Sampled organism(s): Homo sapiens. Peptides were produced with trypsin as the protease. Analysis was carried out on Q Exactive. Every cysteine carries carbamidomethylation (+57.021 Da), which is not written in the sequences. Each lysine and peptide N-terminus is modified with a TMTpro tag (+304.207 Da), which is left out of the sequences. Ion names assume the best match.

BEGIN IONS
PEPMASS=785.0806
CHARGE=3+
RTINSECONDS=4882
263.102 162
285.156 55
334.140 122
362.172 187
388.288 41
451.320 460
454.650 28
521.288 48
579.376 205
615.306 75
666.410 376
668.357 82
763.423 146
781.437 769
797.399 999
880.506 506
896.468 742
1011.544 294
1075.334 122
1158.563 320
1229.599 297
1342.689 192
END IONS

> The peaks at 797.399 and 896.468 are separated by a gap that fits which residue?
With a residue mass of 99.068, valine (V) matches the gap of 99.069.

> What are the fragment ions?
451.320 (y1), 579.376 (y2), 666.410 (y3), 781.437 (y4), 880.506 (y5), 1011.544 (y6), 521.288 (b2), 668.357 (b3), 797.399 (b4), 896.468 (b5), 1158.563 (b7), 1229.599 (b8), 1342.689 (b9), 763.423 (y4-H2O), 263.102 (internal-DF), 334.140 (internal-FDA), 362.172 (internal-VFD)

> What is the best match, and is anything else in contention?
TDFEVFDALMVDSQK
Match probability: 99%